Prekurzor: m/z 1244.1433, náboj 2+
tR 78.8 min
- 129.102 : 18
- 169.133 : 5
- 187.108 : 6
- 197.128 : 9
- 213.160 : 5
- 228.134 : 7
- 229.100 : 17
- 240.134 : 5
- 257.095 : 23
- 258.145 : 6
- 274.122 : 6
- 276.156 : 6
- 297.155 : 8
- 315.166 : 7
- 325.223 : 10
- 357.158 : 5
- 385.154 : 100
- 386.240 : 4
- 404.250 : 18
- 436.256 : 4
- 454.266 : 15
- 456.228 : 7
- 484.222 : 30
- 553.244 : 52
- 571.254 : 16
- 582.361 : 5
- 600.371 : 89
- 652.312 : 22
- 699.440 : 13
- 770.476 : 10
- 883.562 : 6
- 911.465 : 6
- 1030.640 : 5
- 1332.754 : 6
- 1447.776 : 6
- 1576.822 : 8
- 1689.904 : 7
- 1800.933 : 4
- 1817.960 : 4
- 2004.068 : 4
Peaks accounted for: 129.102 y1-H2O, 169.133 int VP-CO, 187.108 int VS, 197.128 int VP, 228.134 int QV, 229.100 a2, 257.095 b2, 258.145 y2-H2O, 276.156 y2, 297.155 int QVS-H2O, 315.166 int QVS, 325.223 int PVK, 357.158 a3, 385.154 b3, 386.240 y3-H2O, 404.250 y3, 454.266 int PVKE, 456.228 a4, 484.222 b4, 553.244 b5-H2O, 571.254 b5, 582.361 y5-H2O, 600.371 y5, 652.312 b6-H2O, 699.440 y6, 770.476 y7, 883.562 y8, 911.465 b8, 1332.754 y12, 1447.776 y13, 1576.822 y14, 1689.904 y15, 1800.933 y16-NH3, 1817.960 y16, 2004.068 y18
Likeliest peptide: C(+39.99)IQVSVQLEDSSQFLAVPVKEK
Assignment confidence: 0.75
Alternatives: anything else [0.25]

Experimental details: The proteins had been digested by trypsin. Acquired on Q Exactive.